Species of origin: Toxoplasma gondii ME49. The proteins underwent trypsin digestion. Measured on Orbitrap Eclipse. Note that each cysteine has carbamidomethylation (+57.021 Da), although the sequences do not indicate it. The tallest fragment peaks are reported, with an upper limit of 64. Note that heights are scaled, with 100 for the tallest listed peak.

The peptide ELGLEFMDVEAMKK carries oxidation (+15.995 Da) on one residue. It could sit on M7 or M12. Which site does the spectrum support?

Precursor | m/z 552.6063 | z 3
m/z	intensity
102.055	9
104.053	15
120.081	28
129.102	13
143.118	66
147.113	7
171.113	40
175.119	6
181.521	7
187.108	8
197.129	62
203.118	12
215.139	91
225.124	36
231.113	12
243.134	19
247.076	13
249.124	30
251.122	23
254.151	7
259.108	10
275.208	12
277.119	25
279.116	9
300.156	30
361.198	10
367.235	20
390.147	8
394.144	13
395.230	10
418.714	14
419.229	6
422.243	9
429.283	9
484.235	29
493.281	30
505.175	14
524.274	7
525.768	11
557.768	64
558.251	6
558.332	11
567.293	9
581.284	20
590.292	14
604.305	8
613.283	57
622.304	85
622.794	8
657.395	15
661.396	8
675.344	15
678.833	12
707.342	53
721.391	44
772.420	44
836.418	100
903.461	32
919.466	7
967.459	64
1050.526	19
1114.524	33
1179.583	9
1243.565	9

The site of modification is M12; the peptide is ELGLEFMDVEAM[+15.9949]KK. A modification at M12 accounts for y4 at 493.281, y6 at 721.391 and y7 at 836.418, whereas one at M7 does not.

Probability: 0.99
Marked peaks:
102.055 a1
104.053 immonium M
120.081 immonium F
129.102 y1-H2O
143.118 LG-CO internal
147.113 y1
171.113 LG internal
215.139 a2
225.124 b2-H2O
243.134 b2
247.076 MD internal
249.124 EF-CO internal
251.122 FM-CO internal
259.108 EF-H2O internal
275.208 y2
277.119 EF internal
279.116 FM internal
300.156 b3
361.198 y6 2+
394.144 FMD internal
395.230 b4-H2O
418.714 y7 2+
422.243 y3
429.283 y4-CH4SO
484.235 y8 2+
493.281 y4
524.274 b5-H2O
525.768 y9-CH4SO 2+
557.768 y9 2+
613.283 y10-H2O 2+
657.395 y6-CH4SO
675.344 y12-CH4SO 2+
678.833 y11 2+
707.342 y12 2+
721.391 y6
772.420 y7-CH4SO
836.418 y7
903.461 y8-CH4SO
967.459 y8
1050.526 y9-CH4SO
1114.524 y9
1243.565 y10